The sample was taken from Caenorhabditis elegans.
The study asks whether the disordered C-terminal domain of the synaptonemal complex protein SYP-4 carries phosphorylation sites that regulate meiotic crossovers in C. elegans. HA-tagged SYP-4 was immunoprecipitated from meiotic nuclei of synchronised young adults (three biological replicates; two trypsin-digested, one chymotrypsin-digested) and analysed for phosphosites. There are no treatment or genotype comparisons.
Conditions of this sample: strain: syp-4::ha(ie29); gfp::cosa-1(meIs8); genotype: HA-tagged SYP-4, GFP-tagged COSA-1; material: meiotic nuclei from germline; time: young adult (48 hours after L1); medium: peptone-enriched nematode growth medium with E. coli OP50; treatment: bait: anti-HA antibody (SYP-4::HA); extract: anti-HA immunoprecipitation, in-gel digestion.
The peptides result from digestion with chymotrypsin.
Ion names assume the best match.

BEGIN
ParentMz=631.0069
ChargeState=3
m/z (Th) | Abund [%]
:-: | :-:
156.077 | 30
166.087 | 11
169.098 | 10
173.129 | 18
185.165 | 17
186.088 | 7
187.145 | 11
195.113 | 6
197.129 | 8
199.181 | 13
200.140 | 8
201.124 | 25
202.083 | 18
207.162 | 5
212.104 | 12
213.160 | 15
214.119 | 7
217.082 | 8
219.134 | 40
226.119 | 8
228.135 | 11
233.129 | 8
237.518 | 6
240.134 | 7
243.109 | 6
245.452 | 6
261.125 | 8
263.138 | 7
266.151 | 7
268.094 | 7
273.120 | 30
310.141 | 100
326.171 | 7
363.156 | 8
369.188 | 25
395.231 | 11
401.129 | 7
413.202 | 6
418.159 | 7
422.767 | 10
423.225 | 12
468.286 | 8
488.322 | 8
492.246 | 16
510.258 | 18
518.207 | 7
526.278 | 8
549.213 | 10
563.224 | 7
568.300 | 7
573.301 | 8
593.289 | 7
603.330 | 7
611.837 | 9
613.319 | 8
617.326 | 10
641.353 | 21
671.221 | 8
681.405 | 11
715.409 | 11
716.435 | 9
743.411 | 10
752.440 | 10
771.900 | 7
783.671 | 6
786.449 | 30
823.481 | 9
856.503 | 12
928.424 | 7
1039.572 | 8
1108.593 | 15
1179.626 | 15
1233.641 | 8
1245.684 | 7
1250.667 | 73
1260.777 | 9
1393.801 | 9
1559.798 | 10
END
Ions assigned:
201.124 y2-H2O
212.104 b2
214.119 internal AAA
219.134 y2
240.134 internal AAP
243.109 internal NGA
266.151 internal APP
310.141 internal PPD
326.171 internal PDL
413.202 internal PDLS
423.225 internal PPDL
510.258 internal PPDLS
617.326 b14-NH3 2+
641.353 y6
681.405 b7
752.440 b8
823.481 b9
1108.593 b12
1179.626 b13
1233.641 b14-NH3
1250.667 b14
1559.798 b17
Candidate: PNKKAAAAANNGAAPPDLSL
Estimated probability: 98%
Mods: none
Calculated monoisotopic mass: 1889.9959 Da
Mass error: +1.6 ppm
Bonds covered: 9 of 19
Protein match: Cytochrome c domain-containing protein (cyc-1, Q18853)
Position in protein: 132-151
Species: Caenorhabditis elegans
Order not fixed by the main ion series: P1-N2, K3-A7, N10-G12, P15-D17, S19-L20